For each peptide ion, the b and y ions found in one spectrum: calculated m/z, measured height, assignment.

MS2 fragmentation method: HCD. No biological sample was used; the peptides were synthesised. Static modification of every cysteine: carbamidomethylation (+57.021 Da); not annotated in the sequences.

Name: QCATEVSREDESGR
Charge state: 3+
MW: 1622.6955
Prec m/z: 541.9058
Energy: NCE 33
m/z|RA|Annotation
175.119|3|y1
289.096|4|b2
319.172|8|y3
424.696|3|y7++
448.215|11|y4
468.212|25|y8++
517.747|47|y9++
563.242|4|y5
582.268|47|y10++
632.792|73|y11++
668.310|100|y12++
692.285|4|y6
725.299|1|b13++
748.326|16|y13++

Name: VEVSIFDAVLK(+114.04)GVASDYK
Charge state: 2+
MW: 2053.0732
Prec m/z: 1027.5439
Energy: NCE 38
m/z|RA|Annotation
147.113|14|y1
229.118|100|b2
310.176|40|y2
328.187|17|b3
415.219|20|b4
425.203|10|y3
512.235|23|y4
583.272|34|y5
682.341|11|y6
739.362|68|y7
981.500|35|y8
1094.584|35|y9
1193.652|12|y10
1264.690|20|y11
1379.717|16|y12
1526.785|16|y13

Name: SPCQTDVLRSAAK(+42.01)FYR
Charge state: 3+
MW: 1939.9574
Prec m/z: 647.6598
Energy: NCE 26
m/z|RA|Annotation
175.119|2|y1
185.092|19|b2
345.123|8|b3
473.181|7|b4
485.251|2|y3
520.785|5|y8++
529.258|2|b9++
574.229|2|b5
577.327|8|y9++
608.293|2|b11++
626.862|29|y10++
655.356|2|y4
684.375|20|y11++
689.256|5|b6
726.393|7|y5
728.864|2|b13++
734.899|67|y12++
797.430|1|y6
798.928|70|y13++
878.944|100|y14++
884.462|6|y7
927.470|4|y15++

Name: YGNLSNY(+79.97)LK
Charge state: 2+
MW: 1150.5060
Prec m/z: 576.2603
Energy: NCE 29
m/z|RA|Annotation
147.113|5|y1
221.092|22|b2
260.197|6|y2
335.135|49|b3
409.196|2|y6++
448.219|5|b4
466.218|3|y7++
494.729|1|y8++
503.227|8|y3
535.251|1|b5
617.269|21|y4
704.302|100|y5
817.386|31|y6
892.324|2|b7
931.428|21|y7
988.450|43|y8

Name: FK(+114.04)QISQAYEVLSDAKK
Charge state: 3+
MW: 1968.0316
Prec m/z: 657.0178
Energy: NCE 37
m/z|RA|Annotation
147.113|32|y1
275.208|35|y2
346.245|40|y3
359.698|12|b5++
390.214|15|b2
423.727|6|b6++
459.246|18|b7++
461.272|25|y4
518.272|39|b3
548.304|86|y5
605.299|9|b9++
631.356|35|b4
661.388|100|y6
718.388|21|b5
760.456|75|y7
846.447|15|b6
889.499|70|y8
917.484|44|b7
1052.562|42|y9
1080.547|7|b8
1123.599|23|y10
1209.590|7|b9

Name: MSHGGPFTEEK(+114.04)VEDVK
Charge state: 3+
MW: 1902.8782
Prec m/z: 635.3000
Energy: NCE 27
m/z|RA|Annotation
147.113|30|y1
219.080|4|b2
246.181|100|y2
284.121|2|b6++
356.139|12|b3
357.655|3|b7++
361.208|19|y3
408.179|9|b8++
413.160|8|b4
416.232|9|y6++
470.182|12|b5
472.700|9|b9++
480.753|10|y7++
490.251|31|y4
545.275|8|y8++
567.234|2|b6
589.319|53|y5
595.799|11|y9++
658.290|24|b11++
707.825|17|b12++
714.303|39|b7
717.859|9|y11++
746.370|7|y12++
772.346|9|b13++
774.881|20|y13++
815.350|25|b8
829.859|40|b14++
831.457|34|y6
843.410|15|y14++
879.394|11|b15++
886.926|13|y15++
944.393|25|b9
960.500|41|y7
1073.436|21|b10
1089.542|24|y8
1190.590|9|y9

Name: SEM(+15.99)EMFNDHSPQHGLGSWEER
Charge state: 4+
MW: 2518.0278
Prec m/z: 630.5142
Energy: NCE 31
m/z|RA|Annotation
175.119|33|y1
217.082|90|b2
304.162|41|y2
364.117|8|b3
535.754|46|y9++
583.596|5|y15+++
619.283|23|y4
632.619|35|y16+++
648.310|34|y11++
676.299|41|y17+++
691.826|32|y12++
706.315|25|y5
719.313|56|y18+++
760.355|31|y13++
763.337|100|y6
768.325|76|y19+++
817.869|10|y14++
874.890|22|y15++
876.421|45|y7
933.442|93|y8
948.425|35|y16++
1013.945|18|y17++
1070.501|23|y9
1078.466|6|y18++
1295.613|16|y11

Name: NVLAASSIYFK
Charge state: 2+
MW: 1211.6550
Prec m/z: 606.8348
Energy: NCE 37
m/z|RA|Annotation
147.113|23|y1
214.119|100|b2
294.181|45|y2
327.203|34|b3
398.240|5|b4
457.245|60|y3
570.329|13|y4
657.361|12|y5
744.393|18|y6
815.430|26|y7
886.467|35|y8
999.551|29|y9

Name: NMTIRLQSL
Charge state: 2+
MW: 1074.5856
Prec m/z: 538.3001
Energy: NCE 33
m/z|RA|Annotation
132.102|13|y1
219.134|16|y2
246.091|15|b2
347.138|4|b3
616.378|13|y5
729.462|31|y6
830.509|100|y7
857.466|12|b7
944.498|4|b8
961.550|3|y8

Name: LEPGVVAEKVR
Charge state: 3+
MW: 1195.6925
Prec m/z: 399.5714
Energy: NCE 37
m/z|RA|Annotation
175.119|32|y1
201.645|2|y3++
243.134|19|b2
274.187|17|y2
301.685|6|y5++
351.219|10|y6++
400.753|2|y7++
402.282|33|y3
429.264|7|y8++
477.790|5|y9++
531.325|29|y4
602.362|98|y5
701.430|100|y6
800.499|20|y7
857.520|74|y8

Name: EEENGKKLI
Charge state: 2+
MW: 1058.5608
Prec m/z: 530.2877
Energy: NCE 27
m/z|RA|Annotation
132.102|44|y1
245.186|44|y2
259.092|56|b2
373.281|33|y3
401.245|44|y7++
464.740|100|b8++
465.766|44|y8++
558.397|33|y5
672.440|44|y6
801.483|56|y7
815.389|33|b7
928.473|33|b8

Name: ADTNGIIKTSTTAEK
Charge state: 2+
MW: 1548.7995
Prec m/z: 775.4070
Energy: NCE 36
m/z|RA|Annotation
147.113|63|y1
187.071|38|b2
276.155|37|y2
288.119|21|b3
347.193|30|y3
448.240|36|y4
459.183|43|b5
549.288|21|y5
572.267|20|b6
574.830|17|y11++
631.851|9|y12++
636.320|37|y6
682.375|9|y13++
737.368|88|y7
739.888|5|y14++
865.463|95|y8
978.547|100|y9
1091.631|15|y10
1148.652|24|y11

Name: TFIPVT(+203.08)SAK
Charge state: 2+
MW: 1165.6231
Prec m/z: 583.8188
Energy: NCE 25
m/z|RA|Annotation
249.123|100|b2
362.207|18|b3
403.219|14|y6++
459.761|10|y7++
609.309|1|y4
708.377|1|y5
805.430|95|y6
918.514|14|y7

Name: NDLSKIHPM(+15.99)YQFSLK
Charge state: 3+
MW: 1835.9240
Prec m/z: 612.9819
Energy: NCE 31
m/z|RA|Annotation
147.113|68|y1
230.077|100|b2
260.197|25|y2
343.161|32|b3
347.229|17|y3
494.297|13|y4
515.257|96|y8++
558.288|11|b5
583.787|25|y9++
608.295|17|b10++
640.329|28|y10++
671.372|11|b6
672.324|13|b11++
704.376|19|y11++
747.892|78|y12++
785.419|17|y6
804.434|63|y13++
808.431|27|b7
861.948|26|y14++
1029.507|63|y8
1166.566|17|y9